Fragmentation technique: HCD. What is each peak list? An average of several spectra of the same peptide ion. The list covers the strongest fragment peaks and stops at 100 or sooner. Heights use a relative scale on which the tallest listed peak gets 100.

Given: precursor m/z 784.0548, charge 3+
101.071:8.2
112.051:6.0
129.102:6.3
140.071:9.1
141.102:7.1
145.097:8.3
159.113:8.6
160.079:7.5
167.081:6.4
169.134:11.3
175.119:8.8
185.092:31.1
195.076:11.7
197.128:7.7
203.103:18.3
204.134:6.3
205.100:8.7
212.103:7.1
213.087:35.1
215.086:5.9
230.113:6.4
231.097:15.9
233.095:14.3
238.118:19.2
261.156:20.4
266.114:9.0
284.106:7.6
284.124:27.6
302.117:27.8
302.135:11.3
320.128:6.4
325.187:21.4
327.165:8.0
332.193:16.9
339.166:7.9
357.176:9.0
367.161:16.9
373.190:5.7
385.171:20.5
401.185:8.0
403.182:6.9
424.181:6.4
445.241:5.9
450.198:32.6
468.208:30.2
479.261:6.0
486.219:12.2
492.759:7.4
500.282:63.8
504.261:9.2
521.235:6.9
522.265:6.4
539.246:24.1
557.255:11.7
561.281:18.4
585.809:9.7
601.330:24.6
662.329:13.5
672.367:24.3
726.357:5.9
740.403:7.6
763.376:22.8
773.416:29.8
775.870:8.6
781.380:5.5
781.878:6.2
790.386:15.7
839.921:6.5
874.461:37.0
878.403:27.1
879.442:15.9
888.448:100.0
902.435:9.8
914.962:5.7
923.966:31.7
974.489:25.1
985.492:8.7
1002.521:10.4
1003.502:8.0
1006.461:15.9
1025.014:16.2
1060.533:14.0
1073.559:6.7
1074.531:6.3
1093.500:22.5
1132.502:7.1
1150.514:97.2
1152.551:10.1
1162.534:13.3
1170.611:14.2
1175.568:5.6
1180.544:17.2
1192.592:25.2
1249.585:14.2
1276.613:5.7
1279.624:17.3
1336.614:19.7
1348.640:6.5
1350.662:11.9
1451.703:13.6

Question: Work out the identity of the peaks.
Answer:
  101.07 immonium Q
  203.10 a2
  213.09 b2-H2O
  231.10 b2
  266.11 y3-NH3
  284.12 b3-H2O
  302.14 b3
  325.19 internal PVQ
  327.17 internal ASPA
  339.17 y8-NH3++
  357.18 internal TASP
  385.17 b4-H2O
  403.18 b4
  486.22 b5-H2O
  522.27 y6
  557.26 b6-H2O
  726.36 y16++
  781.38 y17-H2O++
  781.88 y17-NH3++
  790.39 y17++
  839.92 y18++
  888.45 y19++
  914.96 y20-H2O++
  923.97 y20++
  974.49 y21++
  1025.01 y22++
  1060.53 y23++
  1175.57 y13-NH3
  1192.59 y13
  1279.62 y14
  1350.66 y15
  1451.70 y16

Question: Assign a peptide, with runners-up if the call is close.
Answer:
1) ETATTAPVQTASPAQTTATPAAGGK with a sodium ion in place of a proton (+21.982 Da); the site is not settled 99%

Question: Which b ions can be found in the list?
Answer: b2, b3 and b4.

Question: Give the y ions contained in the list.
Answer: y6, y13, y14, y15, y16, y17, y18, y19, y20, y21, y22 and y23.

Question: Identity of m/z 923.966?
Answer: The ion y20++ accounts for m/z 923.966: the last 20 residues (APVQTASPAQTTATPAAGGK), charge 2+.

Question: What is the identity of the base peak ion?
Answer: The ion observed at m/z 888.448 is y19++. It represents the last 19 residues (PVQTASPAQTTATPAAGGK), charge 2+.